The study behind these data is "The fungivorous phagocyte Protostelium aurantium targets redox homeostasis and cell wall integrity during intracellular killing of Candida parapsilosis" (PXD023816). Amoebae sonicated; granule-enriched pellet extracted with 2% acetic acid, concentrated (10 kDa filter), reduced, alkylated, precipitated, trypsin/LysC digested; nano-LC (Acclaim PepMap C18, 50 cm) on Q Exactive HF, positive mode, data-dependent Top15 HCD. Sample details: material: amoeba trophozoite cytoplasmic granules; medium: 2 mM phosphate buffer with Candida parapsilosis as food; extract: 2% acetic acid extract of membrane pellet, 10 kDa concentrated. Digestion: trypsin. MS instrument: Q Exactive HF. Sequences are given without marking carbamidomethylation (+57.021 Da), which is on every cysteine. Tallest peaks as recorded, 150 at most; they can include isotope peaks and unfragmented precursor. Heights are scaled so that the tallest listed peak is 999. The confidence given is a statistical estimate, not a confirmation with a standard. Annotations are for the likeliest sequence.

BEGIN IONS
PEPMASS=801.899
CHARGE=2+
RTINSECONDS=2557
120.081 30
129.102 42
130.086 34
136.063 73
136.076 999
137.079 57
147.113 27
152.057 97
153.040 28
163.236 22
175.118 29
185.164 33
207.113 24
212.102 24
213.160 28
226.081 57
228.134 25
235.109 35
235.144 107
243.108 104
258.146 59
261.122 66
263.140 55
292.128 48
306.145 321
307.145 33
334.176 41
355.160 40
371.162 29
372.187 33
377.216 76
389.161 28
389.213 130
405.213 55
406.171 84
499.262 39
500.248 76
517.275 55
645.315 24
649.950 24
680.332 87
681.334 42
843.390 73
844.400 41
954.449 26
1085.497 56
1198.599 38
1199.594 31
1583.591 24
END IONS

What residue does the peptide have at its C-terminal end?
Lysine, K.

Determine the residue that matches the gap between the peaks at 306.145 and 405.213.
The gap amounts to 99.068; the matching residue is valine (V) at residue mass 99.068.

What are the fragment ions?
147.113 = y1 +K, 389.213 = y3 +NQ, 517.275 = y4 +Q, 680.332 = y5 +Y, 843.390 = y6 +Y, 1085.497 = y8 +NQ, 1198.599 = y9 +L, 306.145 = b3 +AAY, 405.213 = b4 +V, 129.102 = y1-18, 130.086 = y1-17, 258.146 = y2-17, 372.187 = y3-17, 499.262 = y4-18, 500.248 = y4-17, 377.216 = a4, 185.164 = internal-VL-28, 207.113 = internal-AY-28, 213.160 = internal-VL, 228.134 = internal-LN, 235.109 = internal-AY, 235.144 = internal-YV-28, 243.108 = internal-NQ, 263.140 = internal-YV, 292.128 = internal-QY, 334.176 = internal-AYV, 406.171 = internal-NQY, 136.076 = Imm-Y, 137.079 = Imm-Y+i, 307.145 = b3+i, 681.334 = y5+i, 844.400 = y6+i, 1199.594 = y9+i

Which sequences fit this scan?
AAYVLNQYYQNQK - near certain, 99%

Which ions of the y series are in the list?
y1, y3, y4, y5, y6, y8 and y9.